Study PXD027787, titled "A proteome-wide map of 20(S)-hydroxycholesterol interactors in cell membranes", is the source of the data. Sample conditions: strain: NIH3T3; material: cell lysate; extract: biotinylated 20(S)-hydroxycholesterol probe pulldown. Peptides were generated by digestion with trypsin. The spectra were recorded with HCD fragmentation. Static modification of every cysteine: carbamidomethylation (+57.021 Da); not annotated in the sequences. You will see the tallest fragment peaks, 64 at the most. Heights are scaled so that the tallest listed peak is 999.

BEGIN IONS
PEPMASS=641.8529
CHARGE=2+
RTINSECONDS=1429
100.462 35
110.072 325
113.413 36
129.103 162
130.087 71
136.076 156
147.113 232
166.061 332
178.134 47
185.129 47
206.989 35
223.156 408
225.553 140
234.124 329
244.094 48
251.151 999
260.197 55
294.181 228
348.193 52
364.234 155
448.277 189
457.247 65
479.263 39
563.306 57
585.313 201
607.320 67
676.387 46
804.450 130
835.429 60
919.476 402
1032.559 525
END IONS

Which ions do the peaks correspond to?
110.07 -> immonium H; 129.10 -> y1-H2O; 130.09 -> y1-NH3; 147.11 -> y1; 223.16 -> a2; 244.09 -> int DQ; 251.15 -> b2; 260.20 -> y2; 364.23 -> b3; 448.28 -> y4; 479.26 -> b4; 563.31 -> y5; 585.31 -> y10^2+; 607.32 -> b5; 676.39 -> y6; 804.45 -> y7; 835.43 -> b7; 919.48 -> y8; 1032.56 -> y9

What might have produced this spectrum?
1) LHIDQIDSTLK | secure, 99%

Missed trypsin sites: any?
None were missed.

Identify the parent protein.
Vascular cell adhesion protein 1 (Vcam1, P29533), residues 199 to 209; number of other genes with the same peptide: 1.

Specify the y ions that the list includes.
y1, y2, y4, y5, y6, y7, y8, y9 and y10.

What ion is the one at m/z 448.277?
Ion y4 is the peak at m/z 448.277: the last 4 residues (STLK), charge 1+.